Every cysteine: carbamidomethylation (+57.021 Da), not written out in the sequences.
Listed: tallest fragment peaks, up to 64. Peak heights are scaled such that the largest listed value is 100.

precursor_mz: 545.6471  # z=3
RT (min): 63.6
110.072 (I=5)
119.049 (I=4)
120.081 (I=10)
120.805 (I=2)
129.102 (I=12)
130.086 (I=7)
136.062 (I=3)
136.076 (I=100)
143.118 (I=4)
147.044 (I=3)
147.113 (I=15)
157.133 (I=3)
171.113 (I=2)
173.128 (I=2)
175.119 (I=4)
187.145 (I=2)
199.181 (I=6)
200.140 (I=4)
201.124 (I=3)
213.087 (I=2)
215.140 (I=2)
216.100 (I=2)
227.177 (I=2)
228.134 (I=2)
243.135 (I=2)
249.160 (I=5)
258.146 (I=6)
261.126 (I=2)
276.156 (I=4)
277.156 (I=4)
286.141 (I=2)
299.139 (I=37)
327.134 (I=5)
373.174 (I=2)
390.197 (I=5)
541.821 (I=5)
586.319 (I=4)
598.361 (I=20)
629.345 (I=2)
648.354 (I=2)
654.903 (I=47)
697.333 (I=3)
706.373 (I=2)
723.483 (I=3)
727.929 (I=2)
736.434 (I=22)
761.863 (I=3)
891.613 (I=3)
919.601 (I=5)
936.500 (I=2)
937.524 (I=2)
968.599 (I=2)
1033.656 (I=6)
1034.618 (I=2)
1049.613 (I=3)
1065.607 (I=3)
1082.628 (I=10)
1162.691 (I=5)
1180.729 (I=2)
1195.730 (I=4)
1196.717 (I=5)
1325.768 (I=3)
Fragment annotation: 147.113 [y1 +K]; 276.156 [y2 +E]; 390.197 [y3 +N]; 586.319 [y5 +PV]; 1082.628 [y9]; 541.821 [y9++]; 598.361 [y10++ +L]; 654.903 [y11++ +L]; 736.434 [y12++ +Y]; 327.134 [b2 +YY]; 1049.613 [b8]; 129.102 [y1-H2O]; 130.086 [y1-NH3]; 258.146 [y2-H2O]; 373.174 [y3-NH3]; 1065.607 [y9-NH3]; 299.139 [a2]; 199.181 [LL-CO internal]; 200.140 [LN-CO internal]; 227.177 [LL internal]; 228.134 [LN internal]; 249.160 [YL-CO internal]; 277.156 [YL internal]; 136.076 [imm(Y)]
Sequence: YYLLNIRLPVNEK
Assignment confidence: 0.99
Close rivals: none found
Mods: none
Monoisotopic mass: 1633.9192 Da
Intensity explained: 74%
Bond coverage: 8 of 12
Protein: Protein wntless homolog (Wls, Q6DID7)
Residues: 194-206
Organism: Mus musculus
Measured neutral mass: 1633.919 Da
Order not shown by the fragments: N5-L8, P9-V10

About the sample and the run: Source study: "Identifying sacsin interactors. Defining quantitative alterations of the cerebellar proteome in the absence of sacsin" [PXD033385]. Species in the dataset: Homo sapiens and Mus musculus. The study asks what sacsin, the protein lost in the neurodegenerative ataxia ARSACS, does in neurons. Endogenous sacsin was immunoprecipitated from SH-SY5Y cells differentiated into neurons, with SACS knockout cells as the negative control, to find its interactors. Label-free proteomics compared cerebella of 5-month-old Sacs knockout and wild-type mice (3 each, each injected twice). Sample details: strain: C57BL/6; material: cerebellum; genotype: wild type; extract: whole tissue lysate (8 M urea); method: Orbitrap Exploris 480. Protein digestion was performed with trypsin. The peptide ions were fragmented by HCD.